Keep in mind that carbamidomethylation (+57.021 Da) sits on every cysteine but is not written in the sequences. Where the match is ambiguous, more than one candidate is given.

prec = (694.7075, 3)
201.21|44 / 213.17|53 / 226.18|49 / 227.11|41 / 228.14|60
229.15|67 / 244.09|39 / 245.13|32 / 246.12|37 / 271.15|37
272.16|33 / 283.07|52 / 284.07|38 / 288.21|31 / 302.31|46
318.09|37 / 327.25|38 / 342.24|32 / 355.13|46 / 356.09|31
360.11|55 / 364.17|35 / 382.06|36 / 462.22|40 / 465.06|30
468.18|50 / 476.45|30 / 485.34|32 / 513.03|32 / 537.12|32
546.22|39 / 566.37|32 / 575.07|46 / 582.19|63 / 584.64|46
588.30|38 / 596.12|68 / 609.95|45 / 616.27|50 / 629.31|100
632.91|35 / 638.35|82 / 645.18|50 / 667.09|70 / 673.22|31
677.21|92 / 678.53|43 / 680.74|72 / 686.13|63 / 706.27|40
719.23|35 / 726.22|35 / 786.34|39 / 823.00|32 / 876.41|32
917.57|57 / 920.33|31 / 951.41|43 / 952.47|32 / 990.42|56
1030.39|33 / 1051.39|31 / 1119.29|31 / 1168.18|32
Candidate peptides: {"AFEHAGLPAGVLNVMLTDVK": 0.90}
Theoretical neutral mass: 2081.0979 Da; Intensity explained: 14%; Bonds covered: 7 of 19; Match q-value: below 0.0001; From protein: Putative aldehyde dehydrogenase AldY (aldY, P94358); Species: Bacillus subtilis; Residues whose order the peaks leave open: A1-H4, A5-L7, P8-G10, V11-L12, N13-V14, M15-L16, T17-D18, V19-K20
Ion assignments:
* 246.12 = y2 +VK
* 462.22 = y4 +TD
* 706.27 = y6 +ML
* 566.37 = y10^2
* 485.34 = b4
* 726.22 = b7 +AGL
* 951.41 = b10 +PAG
* 476.45 = b10^2
* 582.19 = b12^2 +VL
* 952.47 = b10 isotope

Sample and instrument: The analysed material came from Bacillus subtilis subsp. subtilis NCIB 3610 = ATCC 6051 = DSM 10. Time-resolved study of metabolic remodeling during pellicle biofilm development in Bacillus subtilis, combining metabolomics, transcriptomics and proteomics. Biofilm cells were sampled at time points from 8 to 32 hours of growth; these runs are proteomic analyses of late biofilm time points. The sample: strain: NCIB 3610; material: pellicle biofilm cells; time: 28 h. Protease used: trypsin. Fragmented using HCD. Expect fragment mass errors of up to 0.5 m/z.